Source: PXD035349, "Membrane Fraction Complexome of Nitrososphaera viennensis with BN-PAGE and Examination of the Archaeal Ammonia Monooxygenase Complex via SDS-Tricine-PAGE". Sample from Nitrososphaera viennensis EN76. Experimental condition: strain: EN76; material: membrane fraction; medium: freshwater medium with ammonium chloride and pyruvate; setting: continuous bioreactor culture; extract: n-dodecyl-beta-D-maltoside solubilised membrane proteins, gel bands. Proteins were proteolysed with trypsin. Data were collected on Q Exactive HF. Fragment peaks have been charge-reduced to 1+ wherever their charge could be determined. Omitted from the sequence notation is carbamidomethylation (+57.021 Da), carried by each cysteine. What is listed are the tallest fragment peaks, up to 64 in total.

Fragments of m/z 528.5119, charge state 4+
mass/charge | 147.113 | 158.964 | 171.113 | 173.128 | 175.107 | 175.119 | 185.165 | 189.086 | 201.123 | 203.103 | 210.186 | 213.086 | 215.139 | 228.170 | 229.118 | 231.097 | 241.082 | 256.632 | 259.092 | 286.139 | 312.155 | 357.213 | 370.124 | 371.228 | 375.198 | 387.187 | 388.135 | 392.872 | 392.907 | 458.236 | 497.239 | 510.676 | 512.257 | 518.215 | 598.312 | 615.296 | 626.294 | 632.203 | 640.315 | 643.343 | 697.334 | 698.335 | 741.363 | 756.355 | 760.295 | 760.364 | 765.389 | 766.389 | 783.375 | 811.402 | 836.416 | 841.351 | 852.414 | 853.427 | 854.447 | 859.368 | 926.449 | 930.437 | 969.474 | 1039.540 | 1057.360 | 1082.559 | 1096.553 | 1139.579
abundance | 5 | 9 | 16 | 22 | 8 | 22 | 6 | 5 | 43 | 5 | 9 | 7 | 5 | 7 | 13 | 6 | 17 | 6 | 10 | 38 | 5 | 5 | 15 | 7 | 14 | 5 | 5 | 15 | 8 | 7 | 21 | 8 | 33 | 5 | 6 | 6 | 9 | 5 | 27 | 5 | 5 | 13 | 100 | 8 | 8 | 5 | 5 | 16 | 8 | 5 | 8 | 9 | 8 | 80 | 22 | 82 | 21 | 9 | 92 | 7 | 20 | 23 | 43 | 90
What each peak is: [(741.363, "y6"), (969.474, "y8"), (1139.579, "y10"), (859.368, "b7"), (201.123, "internal-DI-CO"), (286.139, "internal-DIG"), (512.257, "y4"), (640.315, "y5"), (1082.559, "y9"), (175.119, "y1"), (854.447, "y7"), (241.082, "internal-EE-H2O"), (171.113, "internal-IG"), (370.124, "internal-EEE-H2O"), (375.198, "y3"), (229.118, "internal-DI"), (259.092, "internal-EE"), (841.351, "b7-H2O"), (228.170, "b2"), (231.097, "internal-EE-CO"), (615.296, "b5"), (256.632, "y4^2"), (357.213, "b3"), (387.187, "internal-KEE"), (388.135, "internal-EEE"), (215.139, "internal-IT")]
Interpretation: VKEEEEDIGLDITQHAER
Assignment confidence: confident, 99%
Mods: none | Calculated mass: 2110.0178 Da | Intensity explained: 61% | Bond coverage: 13 of 17 | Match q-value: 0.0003 | Protein match: Ammonium transporter (amt3, A0A060HN92) | Position in protein: 387-404 | Protein's organism: Nitrososphaera viennensis | Neutral mass: 2110.018 Da | Residues the ladder does not order: V1-K2, E6-D7, A16-E17